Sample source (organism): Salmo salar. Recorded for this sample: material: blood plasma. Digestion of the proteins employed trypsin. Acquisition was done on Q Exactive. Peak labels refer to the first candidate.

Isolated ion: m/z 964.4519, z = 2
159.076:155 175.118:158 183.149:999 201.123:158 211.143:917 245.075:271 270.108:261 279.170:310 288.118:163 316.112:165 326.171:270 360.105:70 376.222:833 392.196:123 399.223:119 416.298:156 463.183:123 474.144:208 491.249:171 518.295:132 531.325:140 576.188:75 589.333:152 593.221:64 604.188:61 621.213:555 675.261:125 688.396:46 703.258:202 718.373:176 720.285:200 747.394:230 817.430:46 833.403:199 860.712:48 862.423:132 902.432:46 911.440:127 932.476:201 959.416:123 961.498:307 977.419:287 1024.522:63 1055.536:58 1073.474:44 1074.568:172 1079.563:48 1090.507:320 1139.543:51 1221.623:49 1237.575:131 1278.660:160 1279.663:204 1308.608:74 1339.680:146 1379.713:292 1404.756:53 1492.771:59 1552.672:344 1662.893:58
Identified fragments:
279.170 y2 +LF
376.222 y3 +P
491.249 y4 +D
245.075 b2 +DE
360.105 b3 +D
474.144 b4 +N
621.213 b5 +F
720.285 b6 +V
977.419 b8 +KE
1090.507 b9 +L
1237.575 b10 +F
1308.608 b11 +A
1552.672 b13 +ED
833.403 y14-H2O++
604.188 b5-NH3
703.258 b6-NH3
959.416 b8-H2O
1073.474 b9-NH3
593.221 a5
316.112 int AED
326.171 int DPL
463.183 int FAED
518.295 int KELF
Candidates:
#1 DEDNFVKELFAEDPLF, 99%
Formula: C89H126N18O30
Mass error: +0.3 ppm
Backbone bonds with an ion: 12 of 15
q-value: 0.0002
Source protein: Fetuin B (fetub, A0A1S3KK24)
Location: 496-511
Observed mass: 1926.889 Da